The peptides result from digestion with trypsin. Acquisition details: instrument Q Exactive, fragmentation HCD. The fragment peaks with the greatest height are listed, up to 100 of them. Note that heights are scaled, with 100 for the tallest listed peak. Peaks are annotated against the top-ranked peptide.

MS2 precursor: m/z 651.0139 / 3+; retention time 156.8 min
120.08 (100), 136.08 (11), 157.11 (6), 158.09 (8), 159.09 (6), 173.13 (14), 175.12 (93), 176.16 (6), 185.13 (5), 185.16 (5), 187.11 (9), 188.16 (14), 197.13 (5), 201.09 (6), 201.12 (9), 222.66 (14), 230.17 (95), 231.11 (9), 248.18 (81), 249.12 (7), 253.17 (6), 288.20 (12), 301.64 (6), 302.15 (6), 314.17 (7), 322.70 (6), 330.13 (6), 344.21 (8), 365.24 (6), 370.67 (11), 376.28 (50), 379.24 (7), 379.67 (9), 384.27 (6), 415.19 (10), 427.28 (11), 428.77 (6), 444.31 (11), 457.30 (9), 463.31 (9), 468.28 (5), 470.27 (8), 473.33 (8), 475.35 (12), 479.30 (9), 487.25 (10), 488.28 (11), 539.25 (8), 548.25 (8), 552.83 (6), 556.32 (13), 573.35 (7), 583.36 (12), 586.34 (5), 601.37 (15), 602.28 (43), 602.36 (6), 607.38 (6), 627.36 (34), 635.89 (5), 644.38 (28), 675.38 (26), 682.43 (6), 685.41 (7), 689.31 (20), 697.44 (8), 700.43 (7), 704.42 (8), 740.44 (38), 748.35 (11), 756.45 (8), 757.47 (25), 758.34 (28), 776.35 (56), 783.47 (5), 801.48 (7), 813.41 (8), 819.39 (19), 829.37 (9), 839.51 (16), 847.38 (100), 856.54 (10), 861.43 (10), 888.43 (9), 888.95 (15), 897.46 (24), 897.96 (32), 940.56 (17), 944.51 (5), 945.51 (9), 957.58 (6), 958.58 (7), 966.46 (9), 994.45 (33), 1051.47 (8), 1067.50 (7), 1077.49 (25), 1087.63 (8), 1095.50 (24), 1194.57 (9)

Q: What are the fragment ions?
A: 175.12 (y1 +R); 444.31 (y3 +LR); 222.66 (y3^2+); 573.35 (y4 +E); 644.38 (y5 +A); 322.70 (y5^2+); 757.47 (y6 +L); 379.24 (y6^2+); 856.54 (y7 +V); 428.77 (y7^2+); 957.58 (y8 +T); 479.30 (y8^2+); 552.83 (y9^2+ +F); 675.38 (y12^2+ +SSA); 487.25 (b2 +(tmt)-PC(cam)); 602.28 (b3 +D); 689.31 (b4 +S); 776.35 (b5 +S); 847.38 (b6 +A); 994.45 (b7 +F); 1095.50 (b8 +T); 1194.57 (b9 +V); 157.11 (y1-H2O); 158.09 (y1-NH3); 427.28 (y3-NH3); 556.32 (y4-NH3); 627.36 (y5-NH3); 740.44 (y6-NH3); 839.51 (y7-NH3); 940.56 (y8-NH3); 1087.63 (y9-NH3); 758.34 (b5-H2O); 829.37 (b6-H2O); 1077.49 (b8-H2O); 748.35 (a5); 819.39 (a6); 966.46 (a7); 1067.50 (a8); 173.13 (internal TV-CO); 185.13 (internal LA); 201.09 (internal AE); 201.12 (internal TV); 231.11 (internal FT-H2O); 249.12 (internal FT); 314.17 (internal LAE); 470.27 (internal AELR); 120.08 (F immonium); 230.17 (intact tag); 958.58 (y8 isotope)

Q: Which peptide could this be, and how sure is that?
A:
  (tmt)-PC(cam)DSSAFTVLAELRR 99%

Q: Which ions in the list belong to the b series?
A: b2, b3, b4, b5, b6, b7, b8 and b9.

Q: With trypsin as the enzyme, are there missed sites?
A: 1, namely after R14.

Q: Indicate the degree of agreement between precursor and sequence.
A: Taking 651.0138 as the calculated m/z, the error equals +0.1 ppm.